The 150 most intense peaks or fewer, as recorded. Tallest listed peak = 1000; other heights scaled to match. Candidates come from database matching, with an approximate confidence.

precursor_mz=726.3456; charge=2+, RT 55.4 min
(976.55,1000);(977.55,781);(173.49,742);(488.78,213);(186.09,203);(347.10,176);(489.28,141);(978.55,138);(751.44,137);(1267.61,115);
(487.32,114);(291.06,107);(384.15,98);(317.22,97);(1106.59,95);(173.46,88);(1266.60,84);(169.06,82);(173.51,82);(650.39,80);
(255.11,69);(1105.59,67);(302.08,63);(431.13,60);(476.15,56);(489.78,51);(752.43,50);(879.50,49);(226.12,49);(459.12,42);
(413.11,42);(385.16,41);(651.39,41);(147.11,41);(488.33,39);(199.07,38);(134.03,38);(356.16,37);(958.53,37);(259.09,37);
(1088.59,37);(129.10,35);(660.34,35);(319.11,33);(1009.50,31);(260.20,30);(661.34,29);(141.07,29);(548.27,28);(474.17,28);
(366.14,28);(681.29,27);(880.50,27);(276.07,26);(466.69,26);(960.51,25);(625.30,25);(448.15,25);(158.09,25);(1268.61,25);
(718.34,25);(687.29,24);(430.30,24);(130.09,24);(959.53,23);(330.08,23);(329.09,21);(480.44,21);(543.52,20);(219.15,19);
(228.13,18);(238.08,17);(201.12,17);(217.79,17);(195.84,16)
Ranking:
1. ANC[Carboxymethyl]EPQTYGIGLK (confidence 0.99)
Formula: C62H98N16O22S | Matched intensity: 68% | Backbone bonds with an ion: 11 of 12 | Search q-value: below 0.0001 | Residues whose order the peaks leave open: A1-N2
Ion assignments: y1 = 147.11, y2 = 260.20, y3 = 317.22, y4 = 430.30, y5 = 487.32, y6 = 650.39, y7 = 751.44, y8 = 879.50, y9 = 976.55, y9^2 = 488.78, y10 = 1105.59, y11 = 1266.60, b2 = 186.09, b3 = 347.10, b4 = 476.15, y1-H2O = 129.10, y1-NH3 = 130.09, y9-H2O = 958.53, y11-NH3^2 = 625.30, b2-NH3 = 169.06, b3-H2O = 329.09, b3-NH3 = 330.08, b4-NH3 = 459.12, a2 = 158.09, a3 = 319.11, a4 = 448.15, internal PQ = 226.12, internal NC[Carboxymethyl] = 276.07, internal C[Carboxymethyl]E = 291.06, internal PQTYGI = 660.34, y5 M+1 = 488.33, y9^2 M+1 = 489.28, y9^2 M+2 = 489.78, y6 M+1 = 651.39, internal PQTYGI M+1 = 661.34, y8 M+1 = 880.50, y9-H2O M+1 = 959.53, y9 M+1 = 977.55, y9 M+2 = 978.55, y11 M+1 = 1267.61, y11 M+2 = 1268.61

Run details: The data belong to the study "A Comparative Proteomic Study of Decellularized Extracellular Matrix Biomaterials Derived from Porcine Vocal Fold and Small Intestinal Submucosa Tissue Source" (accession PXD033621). Biological source: Sus scrofa. Conditions of this sample: material: vocal fold; treatment: decellularized. Digestion: trypsin. The measurements were made on Orbitrap Fusion.